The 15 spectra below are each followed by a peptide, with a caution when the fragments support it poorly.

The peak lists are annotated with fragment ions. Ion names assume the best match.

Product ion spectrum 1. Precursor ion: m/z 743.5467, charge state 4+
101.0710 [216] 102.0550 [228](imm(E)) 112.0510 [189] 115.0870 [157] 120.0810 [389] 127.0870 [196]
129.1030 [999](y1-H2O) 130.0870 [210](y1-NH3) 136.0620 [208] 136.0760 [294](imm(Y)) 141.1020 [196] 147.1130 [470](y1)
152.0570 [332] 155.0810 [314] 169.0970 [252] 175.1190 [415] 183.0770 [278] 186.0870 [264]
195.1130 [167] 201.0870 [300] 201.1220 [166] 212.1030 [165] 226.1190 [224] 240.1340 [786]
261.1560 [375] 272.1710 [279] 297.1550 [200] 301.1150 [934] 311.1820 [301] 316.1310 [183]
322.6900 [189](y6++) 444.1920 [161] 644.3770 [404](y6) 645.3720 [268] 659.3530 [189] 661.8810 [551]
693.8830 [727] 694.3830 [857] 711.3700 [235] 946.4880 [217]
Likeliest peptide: S[+79.9663]AEEDLIDYS[+79.9663]DDELNNDSAAPTNGKK 15%; alternatively S[+79.9663]AEEDLIDY[+79.9663]SDDELNNDSAAPTNGKK 15%; alternatively S[+79.9663]AEEDLIDYSDDELNNDS[+79.9663]AAPTNGKK 10%; alternatively SAEEDLIDYS[+79.9663]DDELNNDS[+79.9663]AAPTNGKK 10%; alternatively other 50%
Positional isomers that this scan does not fully resolve.
Observed mass: 2970.158 Da

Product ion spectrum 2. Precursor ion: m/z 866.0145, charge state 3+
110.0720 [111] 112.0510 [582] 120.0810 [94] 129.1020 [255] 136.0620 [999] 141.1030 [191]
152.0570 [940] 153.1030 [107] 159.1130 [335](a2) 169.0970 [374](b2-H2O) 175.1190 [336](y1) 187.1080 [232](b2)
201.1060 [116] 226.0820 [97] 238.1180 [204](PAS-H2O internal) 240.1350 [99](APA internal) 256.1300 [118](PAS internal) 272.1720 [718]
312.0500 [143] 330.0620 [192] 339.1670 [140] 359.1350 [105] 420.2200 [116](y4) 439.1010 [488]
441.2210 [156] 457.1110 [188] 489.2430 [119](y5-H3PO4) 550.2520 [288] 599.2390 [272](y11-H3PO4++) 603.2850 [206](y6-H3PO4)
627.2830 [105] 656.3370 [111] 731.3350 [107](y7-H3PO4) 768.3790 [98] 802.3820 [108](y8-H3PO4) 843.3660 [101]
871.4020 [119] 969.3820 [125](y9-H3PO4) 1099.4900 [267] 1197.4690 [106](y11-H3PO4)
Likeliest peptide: SVTDGNNSVAPASTPMS[+79.9663]AQNS[+79.9663]TSGR 80%; alternatively other 20%
Observed mass: 2595.022 Da

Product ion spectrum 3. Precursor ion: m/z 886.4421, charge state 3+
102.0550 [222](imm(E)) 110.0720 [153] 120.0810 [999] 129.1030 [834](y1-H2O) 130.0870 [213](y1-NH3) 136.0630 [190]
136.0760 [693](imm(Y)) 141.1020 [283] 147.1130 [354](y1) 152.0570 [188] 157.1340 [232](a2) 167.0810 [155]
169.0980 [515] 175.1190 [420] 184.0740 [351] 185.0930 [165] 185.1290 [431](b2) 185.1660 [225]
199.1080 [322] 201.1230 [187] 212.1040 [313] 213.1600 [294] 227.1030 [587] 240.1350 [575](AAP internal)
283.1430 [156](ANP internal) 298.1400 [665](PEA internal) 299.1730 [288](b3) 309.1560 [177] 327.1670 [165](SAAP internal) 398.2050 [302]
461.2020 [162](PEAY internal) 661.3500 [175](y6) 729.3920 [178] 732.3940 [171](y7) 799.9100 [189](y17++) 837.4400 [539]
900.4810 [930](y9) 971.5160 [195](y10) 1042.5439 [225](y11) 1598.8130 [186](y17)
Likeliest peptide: IANPEAYASAAPAASTEAAPAAGKAEEK 90%
PTMs: none
Monoisotopic mass: 2656.2980 Da
Error: +2.4 ppm
Protein match: Large ribosomal subunit protein uL10 (p0, Q96TJ5)
Organism: Neurospora crassa
Observed mass: 2656.304 Da

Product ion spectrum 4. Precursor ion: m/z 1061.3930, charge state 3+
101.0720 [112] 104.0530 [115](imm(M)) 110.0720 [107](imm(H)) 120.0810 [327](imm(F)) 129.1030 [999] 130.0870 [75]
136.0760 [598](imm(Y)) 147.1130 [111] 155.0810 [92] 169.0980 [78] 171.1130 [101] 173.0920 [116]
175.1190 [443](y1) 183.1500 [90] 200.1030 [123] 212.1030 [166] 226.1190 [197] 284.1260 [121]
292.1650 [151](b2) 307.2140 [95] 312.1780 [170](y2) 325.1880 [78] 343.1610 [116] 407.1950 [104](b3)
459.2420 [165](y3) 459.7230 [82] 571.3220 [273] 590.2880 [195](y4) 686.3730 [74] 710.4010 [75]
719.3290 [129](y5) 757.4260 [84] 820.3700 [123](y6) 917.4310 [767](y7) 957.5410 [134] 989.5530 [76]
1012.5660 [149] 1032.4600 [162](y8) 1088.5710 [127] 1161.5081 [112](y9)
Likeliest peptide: YKDAYDDDDEDNMS[+79.9663]TYEDPTEMFHR 50%; alternatively YKDAYDDDDEDNMST[+79.9663]YEDPTEMFHR 20%; alternatively YKDAY[+79.9663]DDDDEDNMSTYEDPTEMFHR 10%; alternatively other 20%
Positional isomers that this scan does not fully resolve.
Protein match: Peroxisomal membrane protein PEX14 (pex33, Q7RY61)
Organism: Neurospora crassa
Observed mass: 3181.157 Da

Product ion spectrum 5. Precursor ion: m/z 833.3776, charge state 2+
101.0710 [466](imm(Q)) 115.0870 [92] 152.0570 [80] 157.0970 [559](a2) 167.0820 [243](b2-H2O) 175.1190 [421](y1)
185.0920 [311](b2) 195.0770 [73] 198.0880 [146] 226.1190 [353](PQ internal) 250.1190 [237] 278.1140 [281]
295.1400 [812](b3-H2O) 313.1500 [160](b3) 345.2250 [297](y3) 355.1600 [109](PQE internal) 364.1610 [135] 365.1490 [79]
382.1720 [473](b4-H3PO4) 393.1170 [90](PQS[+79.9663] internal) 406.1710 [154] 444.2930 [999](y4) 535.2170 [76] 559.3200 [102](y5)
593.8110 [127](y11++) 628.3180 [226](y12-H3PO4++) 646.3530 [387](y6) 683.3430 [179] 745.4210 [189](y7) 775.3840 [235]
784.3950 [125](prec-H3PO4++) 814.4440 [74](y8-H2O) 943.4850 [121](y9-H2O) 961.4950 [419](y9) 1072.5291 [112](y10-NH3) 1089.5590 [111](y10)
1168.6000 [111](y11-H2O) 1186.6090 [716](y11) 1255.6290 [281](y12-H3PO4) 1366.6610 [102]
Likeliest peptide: SPQS[+79.9663]PQESVSDVGLR 99%
PTMs: phosphorylation on S4
Monoisotopic mass: 1664.7407 Da
Error: -0.0 ppm
Protein match: BAG domain-containing protein (NCU01220, Q1K829)
Organism: Neurospora crassa
Observed mass: 1664.741 Da

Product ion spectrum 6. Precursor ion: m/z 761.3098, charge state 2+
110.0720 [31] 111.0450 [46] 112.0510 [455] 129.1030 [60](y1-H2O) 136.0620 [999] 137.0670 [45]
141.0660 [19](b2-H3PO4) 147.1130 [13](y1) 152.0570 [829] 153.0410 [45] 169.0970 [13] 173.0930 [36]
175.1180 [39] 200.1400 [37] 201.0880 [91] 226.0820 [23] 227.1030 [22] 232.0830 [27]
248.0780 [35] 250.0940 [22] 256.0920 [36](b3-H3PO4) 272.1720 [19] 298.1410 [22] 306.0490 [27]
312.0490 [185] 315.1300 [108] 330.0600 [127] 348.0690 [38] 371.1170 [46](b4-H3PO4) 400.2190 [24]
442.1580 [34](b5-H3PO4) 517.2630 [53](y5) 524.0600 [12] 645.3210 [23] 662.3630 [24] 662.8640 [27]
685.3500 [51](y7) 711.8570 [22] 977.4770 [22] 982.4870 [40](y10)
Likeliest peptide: S[+79.9663]ADDAPEAPAPEGSK 90%
PTMs: phosphorylation on S1
Monoisotopic mass: 1520.6032 Da
Error: +1.2 ppm
Protein match: Calpain-5 (NCU03355, Q1K520)
Organism: Neurospora crassa
Observed mass: 1520.605 Da

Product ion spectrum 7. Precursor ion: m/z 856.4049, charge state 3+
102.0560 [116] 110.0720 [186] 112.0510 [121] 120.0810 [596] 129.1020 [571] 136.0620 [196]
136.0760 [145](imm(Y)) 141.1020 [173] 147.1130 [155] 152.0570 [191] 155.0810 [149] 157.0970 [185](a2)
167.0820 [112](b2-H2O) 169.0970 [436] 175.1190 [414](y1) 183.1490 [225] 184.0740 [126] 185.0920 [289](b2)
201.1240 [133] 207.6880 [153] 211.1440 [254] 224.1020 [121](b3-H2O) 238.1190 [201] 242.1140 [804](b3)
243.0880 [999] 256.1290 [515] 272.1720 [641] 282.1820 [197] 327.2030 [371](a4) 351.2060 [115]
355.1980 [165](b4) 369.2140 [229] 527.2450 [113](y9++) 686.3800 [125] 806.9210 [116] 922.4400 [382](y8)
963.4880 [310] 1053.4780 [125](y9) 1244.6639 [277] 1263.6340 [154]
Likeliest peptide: SPGLPDTNVKQS[+79.9663]PIMPTQGYSNR 85%; alternatively other 15%
PTMs: phosphorylation on S12
Monoisotopic mass: 2566.1887 Da
Error: +1.6 ppm
Protein match: Uncharacterized protein (NCU05575, Q7S6Y8)
Organism: Neurospora crassa
Observed mass: 2566.193 Da

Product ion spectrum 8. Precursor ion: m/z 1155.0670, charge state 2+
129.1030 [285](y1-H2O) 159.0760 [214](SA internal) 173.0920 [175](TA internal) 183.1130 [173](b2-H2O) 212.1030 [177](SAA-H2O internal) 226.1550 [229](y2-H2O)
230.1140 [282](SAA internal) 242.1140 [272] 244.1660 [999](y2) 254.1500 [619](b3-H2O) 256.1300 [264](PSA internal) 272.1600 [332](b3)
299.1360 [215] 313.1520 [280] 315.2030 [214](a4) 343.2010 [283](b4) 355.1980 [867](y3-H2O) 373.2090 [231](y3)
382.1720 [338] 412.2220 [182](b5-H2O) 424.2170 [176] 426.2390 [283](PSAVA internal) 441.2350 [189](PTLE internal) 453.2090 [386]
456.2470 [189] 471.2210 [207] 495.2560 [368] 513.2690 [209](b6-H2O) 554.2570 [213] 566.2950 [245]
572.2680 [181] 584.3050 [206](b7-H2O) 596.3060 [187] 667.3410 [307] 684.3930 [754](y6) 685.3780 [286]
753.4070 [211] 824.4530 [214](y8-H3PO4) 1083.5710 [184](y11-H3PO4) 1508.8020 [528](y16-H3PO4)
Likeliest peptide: LSAASTATPSAVASATAS[+79.9663]PTLEPK 90%
PTMs: phosphorylation on S18
Monoisotopic mass: 2308.1199 Da
Error: -0.2 ppm
Protein match: Glycogenin (gnn, V5ILS6)
Organism: Neurospora crassa
Observed mass: 2308.119 Da

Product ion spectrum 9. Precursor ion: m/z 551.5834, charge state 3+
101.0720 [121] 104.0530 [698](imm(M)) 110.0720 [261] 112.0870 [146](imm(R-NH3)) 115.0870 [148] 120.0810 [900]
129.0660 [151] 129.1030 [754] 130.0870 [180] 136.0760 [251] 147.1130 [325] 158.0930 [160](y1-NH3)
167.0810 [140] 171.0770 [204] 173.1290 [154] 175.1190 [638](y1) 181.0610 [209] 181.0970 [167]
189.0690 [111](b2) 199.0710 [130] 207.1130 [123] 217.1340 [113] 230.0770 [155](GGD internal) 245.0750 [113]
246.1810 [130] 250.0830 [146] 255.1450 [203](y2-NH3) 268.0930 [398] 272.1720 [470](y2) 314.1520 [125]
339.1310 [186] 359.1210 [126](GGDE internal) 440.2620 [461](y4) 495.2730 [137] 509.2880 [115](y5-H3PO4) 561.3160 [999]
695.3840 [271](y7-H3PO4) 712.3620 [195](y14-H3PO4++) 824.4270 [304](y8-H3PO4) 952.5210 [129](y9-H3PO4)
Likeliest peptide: MGGDELKESVS[+79.9663]PAPR 85%; alternatively MGGDELKES[+79.9663]VSPAPR 15%
Positional isomers that this scan does not fully resolve.
PTMs: phosphorylation on S11
Monoisotopic mass: 1651.7277 Da
Error: +0.4 ppm
Protein match: Dynein light chain (NCU02610, V5IRH6)
Organism: Neurospora crassa
Observed mass: 1651.728 Da

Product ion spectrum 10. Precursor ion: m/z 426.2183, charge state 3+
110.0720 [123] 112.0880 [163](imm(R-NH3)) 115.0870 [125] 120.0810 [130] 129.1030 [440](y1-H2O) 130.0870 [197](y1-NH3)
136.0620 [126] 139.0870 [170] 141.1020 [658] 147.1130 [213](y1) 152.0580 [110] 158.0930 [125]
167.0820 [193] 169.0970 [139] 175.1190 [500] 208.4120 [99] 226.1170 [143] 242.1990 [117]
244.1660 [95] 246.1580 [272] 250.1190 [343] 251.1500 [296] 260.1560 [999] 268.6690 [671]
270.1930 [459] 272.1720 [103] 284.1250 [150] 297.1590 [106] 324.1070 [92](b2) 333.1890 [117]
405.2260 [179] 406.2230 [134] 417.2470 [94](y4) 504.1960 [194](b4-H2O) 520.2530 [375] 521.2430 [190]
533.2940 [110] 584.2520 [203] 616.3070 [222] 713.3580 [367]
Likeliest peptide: RS[+79.9663]PTIPQAAQK 90%
PTMs: phosphorylation on S2
Monoisotopic mass: 1275.6337 Da
Error: -0.5 ppm
Protein match: Leucine Rich Repeat domain-containing protein (NCU00046, U9WGL9)
Organism: Neurospora crassa
Observed mass: 1275.633 Da

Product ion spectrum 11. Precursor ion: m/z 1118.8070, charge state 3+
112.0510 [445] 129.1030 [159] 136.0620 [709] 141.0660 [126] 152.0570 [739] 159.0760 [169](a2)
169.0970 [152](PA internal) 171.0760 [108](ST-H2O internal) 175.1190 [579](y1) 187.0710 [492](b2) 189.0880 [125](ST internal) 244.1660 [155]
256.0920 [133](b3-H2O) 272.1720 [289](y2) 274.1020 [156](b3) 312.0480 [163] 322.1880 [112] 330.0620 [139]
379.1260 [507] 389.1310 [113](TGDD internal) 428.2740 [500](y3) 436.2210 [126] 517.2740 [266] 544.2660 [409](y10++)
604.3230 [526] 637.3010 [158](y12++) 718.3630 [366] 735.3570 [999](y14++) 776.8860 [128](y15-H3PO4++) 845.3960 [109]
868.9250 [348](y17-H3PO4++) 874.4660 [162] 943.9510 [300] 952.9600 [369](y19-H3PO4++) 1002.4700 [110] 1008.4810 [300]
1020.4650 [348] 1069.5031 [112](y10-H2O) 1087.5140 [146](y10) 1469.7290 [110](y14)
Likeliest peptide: GESTGDDITMTDEPAPST[+79.9663]PVADSANTGNDRPR 80%; alternatively GESTGDDITMTDEPAPS[+79.9663]TPVADSANTGNDRPR 10%
Positional isomers that this scan does not fully resolve.
Protein match: ubiquitinyl hydrolase 1 (NCU02281, Q7S587)
Organism: Neurospora crassa
Observed mass: 3353.399 Da

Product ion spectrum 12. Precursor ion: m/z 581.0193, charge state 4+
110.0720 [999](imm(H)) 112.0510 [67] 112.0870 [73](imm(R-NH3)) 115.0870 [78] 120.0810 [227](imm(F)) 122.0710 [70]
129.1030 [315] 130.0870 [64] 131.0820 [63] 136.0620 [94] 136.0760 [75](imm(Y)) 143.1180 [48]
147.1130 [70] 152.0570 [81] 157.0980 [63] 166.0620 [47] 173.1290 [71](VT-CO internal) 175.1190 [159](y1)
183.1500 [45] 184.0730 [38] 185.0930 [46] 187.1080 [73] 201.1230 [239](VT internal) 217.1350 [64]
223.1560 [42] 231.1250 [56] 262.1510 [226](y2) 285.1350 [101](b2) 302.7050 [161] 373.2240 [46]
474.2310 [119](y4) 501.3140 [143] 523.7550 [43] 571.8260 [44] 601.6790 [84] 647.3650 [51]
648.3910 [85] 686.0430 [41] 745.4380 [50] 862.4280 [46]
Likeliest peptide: FHNYFVTHLPS[+79.9663]SSLHPDSR 30%; alternatively FHNYFVTHLPSSS[+79.9663]LHPDSR 20%; alternatively FHNYFVTHLPSS[+79.9663]SLHPDSR 15%; alternatively FHNY[+79.9663]FVTHLPSSSLHPDSR 15%; alternatively other 20%
Positional isomers that this scan does not fully resolve.
Protein match: Protein phosphatase 2c (NCU03495, Q1K4P5)
Organism: Neurospora crassa
Observed mass: 2320.048 Da

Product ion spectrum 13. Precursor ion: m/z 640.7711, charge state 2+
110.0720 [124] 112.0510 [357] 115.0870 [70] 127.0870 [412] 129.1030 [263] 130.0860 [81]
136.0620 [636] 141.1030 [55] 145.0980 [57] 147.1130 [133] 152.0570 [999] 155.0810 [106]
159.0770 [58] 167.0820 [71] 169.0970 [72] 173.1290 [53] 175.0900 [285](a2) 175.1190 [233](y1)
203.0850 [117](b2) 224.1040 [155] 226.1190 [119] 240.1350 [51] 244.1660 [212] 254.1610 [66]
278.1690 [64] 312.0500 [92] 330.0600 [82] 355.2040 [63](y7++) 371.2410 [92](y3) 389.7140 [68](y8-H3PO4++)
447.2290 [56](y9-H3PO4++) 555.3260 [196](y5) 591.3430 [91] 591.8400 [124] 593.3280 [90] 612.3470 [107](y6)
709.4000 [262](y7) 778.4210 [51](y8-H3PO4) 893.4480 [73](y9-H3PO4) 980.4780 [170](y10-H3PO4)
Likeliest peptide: AMSDS[+79.9663]PGPSPVR 99%
PTMs: phosphorylation on S5
Monoisotopic mass: 1279.5268 Da
Error: +0.7 ppm
Protein match: Bromo domain-containing protein (NCU09482, Q7SC01)
Organism: Neurospora crassa
Observed mass: 1279.528 Da

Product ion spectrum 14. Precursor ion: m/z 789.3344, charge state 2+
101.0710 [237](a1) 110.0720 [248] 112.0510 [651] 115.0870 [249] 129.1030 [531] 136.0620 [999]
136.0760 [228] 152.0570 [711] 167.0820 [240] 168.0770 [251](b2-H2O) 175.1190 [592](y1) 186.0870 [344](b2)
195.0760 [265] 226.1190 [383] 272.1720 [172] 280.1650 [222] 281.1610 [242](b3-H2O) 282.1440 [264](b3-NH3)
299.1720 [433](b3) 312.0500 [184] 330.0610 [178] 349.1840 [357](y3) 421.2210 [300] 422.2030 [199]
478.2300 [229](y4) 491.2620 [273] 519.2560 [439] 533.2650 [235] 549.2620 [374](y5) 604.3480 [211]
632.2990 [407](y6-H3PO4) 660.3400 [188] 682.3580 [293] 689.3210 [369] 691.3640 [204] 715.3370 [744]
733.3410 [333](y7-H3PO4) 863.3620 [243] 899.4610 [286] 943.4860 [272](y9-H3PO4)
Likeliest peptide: QGLAS[+79.9663]PITT[+79.9663]AESSR 90%; alternatively QGLAS[+79.9663]PIT[+79.9663]TAESSR 5%
Positional isomers that this scan does not fully resolve.
PTMs: phosphorylation on S5 and phosphorylation on T9
Monoisotopic mass: 1576.6535 Da
Error: +0.5 ppm
Protein match: BTB domain-containing protein (NCU08847, V5INL1)
Organism: Neurospora crassa
Observed mass: 1576.654 Da

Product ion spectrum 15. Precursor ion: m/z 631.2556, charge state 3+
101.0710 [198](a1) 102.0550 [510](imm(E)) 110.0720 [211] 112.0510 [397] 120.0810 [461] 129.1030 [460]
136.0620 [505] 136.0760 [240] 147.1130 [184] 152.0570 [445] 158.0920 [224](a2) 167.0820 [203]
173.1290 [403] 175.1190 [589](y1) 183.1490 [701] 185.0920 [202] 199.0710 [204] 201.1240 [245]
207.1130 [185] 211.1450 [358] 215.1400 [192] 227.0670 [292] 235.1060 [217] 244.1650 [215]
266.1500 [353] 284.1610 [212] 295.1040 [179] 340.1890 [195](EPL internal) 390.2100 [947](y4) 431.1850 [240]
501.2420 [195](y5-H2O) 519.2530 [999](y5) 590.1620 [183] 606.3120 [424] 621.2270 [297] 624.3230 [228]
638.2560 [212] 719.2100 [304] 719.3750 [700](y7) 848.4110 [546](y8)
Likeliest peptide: QGS[+79.9663]GS[+79.9663]QEPLESIEGTGR 90%
PTMs: phosphorylation on S3 and phosphorylation on S5
Monoisotopic mass: 1890.7398 Da
Error: +2.7 ppm
Protein match: Bromodomain protein-3 (bdp-3, V5IPQ4)
Organism: Neurospora crassa
Observed mass: 1890.745 Da

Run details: The sample analysed here came from Neurospora crassa. Protease for the digest: trypsin. Data acquired on Q Exactive.